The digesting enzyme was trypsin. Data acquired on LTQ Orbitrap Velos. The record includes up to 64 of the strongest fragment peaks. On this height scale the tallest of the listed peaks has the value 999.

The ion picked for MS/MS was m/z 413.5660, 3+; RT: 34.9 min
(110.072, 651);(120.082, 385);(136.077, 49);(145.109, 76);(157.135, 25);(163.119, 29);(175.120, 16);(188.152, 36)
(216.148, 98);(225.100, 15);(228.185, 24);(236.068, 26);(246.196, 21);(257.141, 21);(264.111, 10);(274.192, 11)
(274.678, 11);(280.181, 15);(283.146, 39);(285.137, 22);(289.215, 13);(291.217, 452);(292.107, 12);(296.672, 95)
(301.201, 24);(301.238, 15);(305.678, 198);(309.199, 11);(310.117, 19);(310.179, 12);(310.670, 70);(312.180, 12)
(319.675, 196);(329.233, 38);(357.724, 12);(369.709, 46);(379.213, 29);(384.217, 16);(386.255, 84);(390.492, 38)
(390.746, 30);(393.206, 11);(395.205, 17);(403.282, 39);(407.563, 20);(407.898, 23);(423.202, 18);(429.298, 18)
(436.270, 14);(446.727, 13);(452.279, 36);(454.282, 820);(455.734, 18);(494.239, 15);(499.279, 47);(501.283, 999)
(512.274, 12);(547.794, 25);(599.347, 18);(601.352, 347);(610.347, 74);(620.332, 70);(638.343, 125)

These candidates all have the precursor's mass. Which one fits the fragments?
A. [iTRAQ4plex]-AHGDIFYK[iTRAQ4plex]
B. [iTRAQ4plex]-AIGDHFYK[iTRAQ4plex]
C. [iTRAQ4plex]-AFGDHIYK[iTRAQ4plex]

B, sequence [iTRAQ4plex]-AIGDHFYK[iTRAQ4plex]. Matching b and y ions: 9 for A, 13 for B and 5 for C.

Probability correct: 99%
Ions assigned:
- 110.07: imm H
- 120.08: imm F
- 136.08: imm Y
- 145.11: whole tag
- 188.15: a1
- 216.15: b1
- 257.14: internal-HF-CO
- 274.19: y1-NH3
- 285.14: internal-HF
- 291.22: y1
- 301.24: a2
- 310.12: internal-GDH
- 310.67: b5-H2O^2+
- 319.68: b5^2+
- 329.23: b2
- 369.71: y4^2+
- 386.26: b3
- 393.21: b6^2+
- 407.56: precursor-H2O^3+
- 407.90: precursor-H2O^3+ isotope
- 423.20: internal-IGDH
- 436.27: y2-H2O
- 446.73: y6-H2O^2+
- 454.28: y2
- 455.73: y6^2+
- 501.28: b4
- 512.27: y7^2+
- 601.35: y3
- 610.35: a5
- 620.33: b5-H2O
- 638.34: b5